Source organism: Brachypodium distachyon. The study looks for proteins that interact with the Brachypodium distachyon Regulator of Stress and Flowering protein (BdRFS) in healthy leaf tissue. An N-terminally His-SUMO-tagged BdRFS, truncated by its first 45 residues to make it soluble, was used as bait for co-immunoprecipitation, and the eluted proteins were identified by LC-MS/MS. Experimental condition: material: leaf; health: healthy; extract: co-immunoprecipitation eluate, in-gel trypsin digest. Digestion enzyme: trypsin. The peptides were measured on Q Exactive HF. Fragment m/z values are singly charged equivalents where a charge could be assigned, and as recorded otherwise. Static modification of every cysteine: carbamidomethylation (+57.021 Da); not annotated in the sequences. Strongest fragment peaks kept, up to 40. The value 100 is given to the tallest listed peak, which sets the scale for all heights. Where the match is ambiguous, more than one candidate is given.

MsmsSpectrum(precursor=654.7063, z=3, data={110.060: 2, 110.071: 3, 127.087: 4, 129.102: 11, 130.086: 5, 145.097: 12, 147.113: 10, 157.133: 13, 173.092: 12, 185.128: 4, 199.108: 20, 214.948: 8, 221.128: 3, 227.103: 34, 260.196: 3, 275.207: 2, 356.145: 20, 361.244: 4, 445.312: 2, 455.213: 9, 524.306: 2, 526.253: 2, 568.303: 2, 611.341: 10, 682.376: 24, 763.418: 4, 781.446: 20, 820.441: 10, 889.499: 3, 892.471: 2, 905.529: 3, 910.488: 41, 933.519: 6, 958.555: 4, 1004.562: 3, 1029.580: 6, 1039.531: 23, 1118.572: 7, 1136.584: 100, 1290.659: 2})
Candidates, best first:
1. AIADRVHGLAGTFAHGLKK	probable, 90%
PTMs: none | Formula: C88H144N28O23 | Theoretical neutral mass: 1961.0959 Da | Precursor error: +0.6 ppm | Share of listed intensity explained: 19% | Protein match: Glycine cleavage system P protein (LOC100845191, I1HQW3) | Location: 418-436 | Organism: Brachypodium distachyon | Neutral mass: 1961.097 Da
Ion assignments:
immonium H	110.071
y1-H2O	129.102
y1-NH3	130.086
y1	147.113
a2	157.133
b2	185.128
y2	275.207
y4	445.312
b7	763.418
b8	820.441
y17²⁺	889.499
a9	905.529
b9	933.519
y9	958.555
b10	1004.562
y10	1029.580